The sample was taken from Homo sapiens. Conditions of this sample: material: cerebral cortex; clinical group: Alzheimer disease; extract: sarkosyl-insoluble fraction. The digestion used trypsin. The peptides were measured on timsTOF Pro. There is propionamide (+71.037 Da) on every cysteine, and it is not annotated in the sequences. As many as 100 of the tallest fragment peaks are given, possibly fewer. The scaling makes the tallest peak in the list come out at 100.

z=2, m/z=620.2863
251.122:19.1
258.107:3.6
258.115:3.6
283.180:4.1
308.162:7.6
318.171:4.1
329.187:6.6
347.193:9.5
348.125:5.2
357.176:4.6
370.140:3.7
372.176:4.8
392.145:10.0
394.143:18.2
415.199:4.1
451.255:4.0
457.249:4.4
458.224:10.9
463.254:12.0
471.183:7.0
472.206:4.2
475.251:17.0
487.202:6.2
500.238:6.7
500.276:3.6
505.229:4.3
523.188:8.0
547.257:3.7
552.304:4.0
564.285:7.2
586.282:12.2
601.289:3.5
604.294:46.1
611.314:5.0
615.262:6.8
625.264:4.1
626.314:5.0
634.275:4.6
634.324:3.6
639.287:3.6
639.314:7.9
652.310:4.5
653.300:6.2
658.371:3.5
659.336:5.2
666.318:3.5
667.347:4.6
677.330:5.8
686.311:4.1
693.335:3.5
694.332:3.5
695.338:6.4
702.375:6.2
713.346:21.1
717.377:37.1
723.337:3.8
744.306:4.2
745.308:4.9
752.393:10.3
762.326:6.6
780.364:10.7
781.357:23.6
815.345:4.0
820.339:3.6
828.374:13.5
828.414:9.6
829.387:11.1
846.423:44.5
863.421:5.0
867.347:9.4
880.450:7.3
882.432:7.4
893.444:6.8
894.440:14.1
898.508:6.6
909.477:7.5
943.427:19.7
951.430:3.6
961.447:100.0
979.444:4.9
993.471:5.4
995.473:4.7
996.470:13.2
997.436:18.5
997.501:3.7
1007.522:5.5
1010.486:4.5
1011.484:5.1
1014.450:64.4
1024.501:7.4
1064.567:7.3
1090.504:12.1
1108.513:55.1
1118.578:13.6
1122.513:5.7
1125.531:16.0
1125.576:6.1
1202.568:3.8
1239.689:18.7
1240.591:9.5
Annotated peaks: y3 at 347.193 | y4 at 475.251 | y5 at 604.294 | y6 at 717.377 | y7 at 846.423 | y8 at 961.447 | y9 at 1108.513 | b3 at 394.143 | b4 at 523.188 | y4-17 at 458.224 | y5-18 at 586.282 | y7-18 at 828.414 | y7-17 at 829.387 | y7-17^2+ at 415.199 | y9-18 at 1090.504 | a2 at 251.122 | internal-EQ at 258.107 | internal-ELE at 372.176 | internal-FDE at 392.145 | internal-DELE at 487.202 | internal-ELEQ at 500.238 | internal-FDEL at 505.229
Peptide: MFDELEQEAK
Confidence: 99%
Formula: C53H82N12O20S
Theoretical neutral mass: 1238.5489 Da
Precursor error: +7.4 ppm
Intensity explained: 43%
Backbone bonds with an ion: 7 of 9
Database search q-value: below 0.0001
Taxon: Homo sapiens
Neutral mass: 1238.558 Da